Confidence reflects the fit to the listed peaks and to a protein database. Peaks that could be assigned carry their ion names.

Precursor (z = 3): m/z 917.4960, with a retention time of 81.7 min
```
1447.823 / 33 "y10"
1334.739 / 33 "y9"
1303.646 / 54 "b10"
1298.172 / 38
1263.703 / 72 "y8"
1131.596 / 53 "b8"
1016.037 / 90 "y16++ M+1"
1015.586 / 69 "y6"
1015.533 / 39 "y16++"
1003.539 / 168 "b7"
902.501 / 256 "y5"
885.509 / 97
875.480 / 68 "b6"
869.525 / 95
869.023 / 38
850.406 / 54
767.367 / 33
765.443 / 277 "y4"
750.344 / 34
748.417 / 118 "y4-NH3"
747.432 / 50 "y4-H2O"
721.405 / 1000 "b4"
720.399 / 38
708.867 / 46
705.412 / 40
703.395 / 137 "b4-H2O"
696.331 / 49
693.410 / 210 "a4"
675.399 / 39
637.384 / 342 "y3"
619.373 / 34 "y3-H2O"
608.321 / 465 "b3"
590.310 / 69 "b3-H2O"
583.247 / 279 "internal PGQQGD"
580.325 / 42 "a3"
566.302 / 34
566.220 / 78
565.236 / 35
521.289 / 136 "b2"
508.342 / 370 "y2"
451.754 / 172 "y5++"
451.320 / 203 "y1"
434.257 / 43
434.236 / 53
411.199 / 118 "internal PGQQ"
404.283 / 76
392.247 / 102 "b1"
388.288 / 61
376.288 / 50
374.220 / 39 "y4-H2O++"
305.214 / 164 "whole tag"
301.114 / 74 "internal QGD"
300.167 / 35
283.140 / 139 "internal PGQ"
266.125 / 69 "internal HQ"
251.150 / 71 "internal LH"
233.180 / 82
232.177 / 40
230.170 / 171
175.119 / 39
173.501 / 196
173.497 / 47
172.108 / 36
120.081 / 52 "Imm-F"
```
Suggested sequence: (+304.21)-SESLPGQQGDLATFLHQEGK(+304.21) (0.90)
PTMs: a TMTpro tag on the N-terminus and a TMTpro tag on K20
Matched intensity: 77%
Cleavages seen: 16 of 19
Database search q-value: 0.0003
Protein: non-specific serine/threonine protein kinase (Ttbk2, A0A8I6AER0)
Species: Rattus norvegicus
Order not fixed by the main ion series: P5-G6, G9-D10, T13-F14

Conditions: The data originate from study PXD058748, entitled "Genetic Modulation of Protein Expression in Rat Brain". Sample: Rattus norvegicus. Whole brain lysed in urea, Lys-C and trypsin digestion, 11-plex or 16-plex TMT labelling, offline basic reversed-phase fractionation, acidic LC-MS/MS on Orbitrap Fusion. The sample: material: whole brain. Peptides were produced with trypsin as the protease. Precursors were fragmented using HCD; instrument: Orbitrap Fusion.